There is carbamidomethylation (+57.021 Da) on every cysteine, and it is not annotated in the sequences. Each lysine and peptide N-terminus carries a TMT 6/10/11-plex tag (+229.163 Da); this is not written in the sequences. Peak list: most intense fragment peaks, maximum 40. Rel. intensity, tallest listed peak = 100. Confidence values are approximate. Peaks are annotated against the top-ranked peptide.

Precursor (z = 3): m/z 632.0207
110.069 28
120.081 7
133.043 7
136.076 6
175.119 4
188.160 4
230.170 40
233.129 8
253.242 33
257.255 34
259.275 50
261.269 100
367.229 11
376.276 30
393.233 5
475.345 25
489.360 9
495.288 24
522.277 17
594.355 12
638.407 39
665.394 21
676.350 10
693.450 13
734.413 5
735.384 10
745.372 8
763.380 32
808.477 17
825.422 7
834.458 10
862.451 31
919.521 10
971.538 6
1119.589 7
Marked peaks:
immonium H: 110.07
immonium Y: 136.08
tag ion: 230.17
y1: 376.28
b1: 393.23
y2: 475.35
b2: 522.28
y3: 638.41
b4: 676.35
a5: 735.38
b5-H2O: 745.37
b5: 763.38
a6: 834.46
b6: 862.45
y6: 919.52
b9: 1119.59
Leading candidate: YEPGSVIGSHYVK 0.99
Mods: only the fixed ones
Monoisotopic mass: 1893.0402 Da
Precursor mass error: +0.0 ppm
Bonds covered: 10 of 12
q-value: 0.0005
Residues whose order the peaks leave open: P3-G4, G8-S9

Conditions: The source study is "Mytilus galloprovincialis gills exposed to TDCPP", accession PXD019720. Source organism: Mytilus galloprovincialis. The sample: run type: fraction series; material: gills; mixed conditions: control, solvent control (acetone) and TDCPP 10 µg/L at 7 and 28 days; extract: high pH reversed-phase peptide fraction; fraction: fraction 5. Protein digestion was performed with trypsin. Data acquired on LTQ Orbitrap Elite.